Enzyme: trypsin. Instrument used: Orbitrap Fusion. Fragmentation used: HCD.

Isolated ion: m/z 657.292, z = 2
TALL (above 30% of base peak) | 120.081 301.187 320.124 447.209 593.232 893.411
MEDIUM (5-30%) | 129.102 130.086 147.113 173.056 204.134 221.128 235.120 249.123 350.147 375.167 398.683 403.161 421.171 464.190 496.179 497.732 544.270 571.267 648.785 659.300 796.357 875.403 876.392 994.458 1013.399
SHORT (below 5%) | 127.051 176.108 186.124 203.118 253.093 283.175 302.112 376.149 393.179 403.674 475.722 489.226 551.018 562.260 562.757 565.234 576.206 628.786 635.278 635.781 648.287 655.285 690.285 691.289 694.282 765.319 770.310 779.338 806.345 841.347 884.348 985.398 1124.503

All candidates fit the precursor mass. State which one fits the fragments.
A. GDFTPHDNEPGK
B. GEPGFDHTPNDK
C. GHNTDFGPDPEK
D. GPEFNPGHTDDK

A
Matches (b and y ions) = 20 for A, 4 for B, 2 for C and 2 for D.

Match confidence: 99%
Fragment ions:
m/z 147.113: y1
m/z 204.134: y2
m/z 301.187: y3
m/z 544.270: y5
m/z 659.300: y6
m/z 796.357: y7
m/z 398.683: y7²⁺
m/z 893.411: y8
m/z 447.209: y8²⁺
m/z 994.458: y9
m/z 497.732: y9²⁺
m/z 571.267: y10²⁺
m/z 628.786: y11²⁺
m/z 173.056: b2
m/z 320.124: b3
m/z 421.171: b4
m/z 655.285: b6
m/z 770.310: b7
m/z 884.348: b8
m/z 1013.399: b9
m/z 129.102: y1-H2O
m/z 130.086: y1-NH3
m/z 186.124: y2-H2O
m/z 283.175: y3-H2O
m/z 779.338: y7-NH3
m/z 875.403: y8-H2O
m/z 876.392: y8-NH3
m/z 1124.503: y10-NH3
m/z 562.260: y10-H2O²⁺
m/z 562.757: y10-NH3²⁺
m/z 302.112: b3-H2O
m/z 403.161: b4-H2O
m/z 393.179: a4
m/z 985.398: a9
m/z 648.287: parent-H2O²⁺
m/z 221.128: FT-CO internal
m/z 235.120: PH internal
m/z 249.123: FT internal
m/z 253.093: HD internal
m/z 350.147: PHD internal
m/z 464.190: PHDN internal
m/z 496.179: HDNE internal
m/z 593.232: PHDNE internal
m/z 690.285: PHDNEP internal
m/z 120.081: immonium F
m/z 648.785: parent-H2O²⁺ 13C